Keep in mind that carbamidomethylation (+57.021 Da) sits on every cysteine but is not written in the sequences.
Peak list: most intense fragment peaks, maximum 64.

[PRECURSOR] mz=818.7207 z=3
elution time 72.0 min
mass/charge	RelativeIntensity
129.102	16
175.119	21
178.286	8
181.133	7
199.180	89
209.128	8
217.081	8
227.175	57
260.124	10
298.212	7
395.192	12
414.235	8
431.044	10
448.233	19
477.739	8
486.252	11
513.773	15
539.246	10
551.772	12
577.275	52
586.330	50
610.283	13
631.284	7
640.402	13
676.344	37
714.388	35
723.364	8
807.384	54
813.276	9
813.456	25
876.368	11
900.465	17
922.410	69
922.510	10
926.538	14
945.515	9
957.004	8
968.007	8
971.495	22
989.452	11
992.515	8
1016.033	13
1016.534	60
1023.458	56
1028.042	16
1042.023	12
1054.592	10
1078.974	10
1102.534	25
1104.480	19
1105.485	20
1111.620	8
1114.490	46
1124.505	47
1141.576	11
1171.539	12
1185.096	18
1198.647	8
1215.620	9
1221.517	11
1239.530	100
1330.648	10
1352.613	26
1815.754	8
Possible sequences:
1. ILADKVGCNMLDTTDMVECLR | 0.99
Modified residues: only the fixed ones; Chemical formula: C100H172N28O35S4; Calculated monoisotopic mass: 2453.1423 Da; Precursor error: -0.8 ppm; Bonds covered: 14 of 20; Species: Homo sapiens; Observed mass: 2453.140 Da; Stretches of unproven order: D4-V6, G7-N9, C19-L20
Peak assignments:
mz,ion
175.119,y1
199.180,a2
217.081,internal DT
227.175,b2
298.212,b3
395.192,y6-H2O++
414.235,internal ADKV
448.233,y3
477.739,b9-NH3++
486.252,b9++
551.772,b10++
577.275,y4
640.402,b6
676.344,y5
807.384,y6
922.410,y7
971.495,b9
1023.458,y8
1078.974,y18++
1102.534,b10
1105.485,y19-H2O++
1114.490,y19++
1124.505,y9
1215.620,b11
1221.517,y10-H2O
1239.530,y10
1330.648,b12
1352.613,y11

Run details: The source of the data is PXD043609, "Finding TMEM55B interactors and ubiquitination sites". The sample analysed here came from Homo sapiens. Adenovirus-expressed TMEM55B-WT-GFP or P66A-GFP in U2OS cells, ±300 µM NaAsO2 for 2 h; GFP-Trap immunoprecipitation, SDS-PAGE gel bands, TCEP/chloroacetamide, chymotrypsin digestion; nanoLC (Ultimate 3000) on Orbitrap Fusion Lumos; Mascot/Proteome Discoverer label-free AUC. The sample: strain: U2OS; material: cells; genotype: overexpression of TMEM55B-GFP; extract: GFP immunoprecipitation, gel bands. For these measurements the instrument was Orbitrap Fusion Lumos and fragmentation was done by HCD.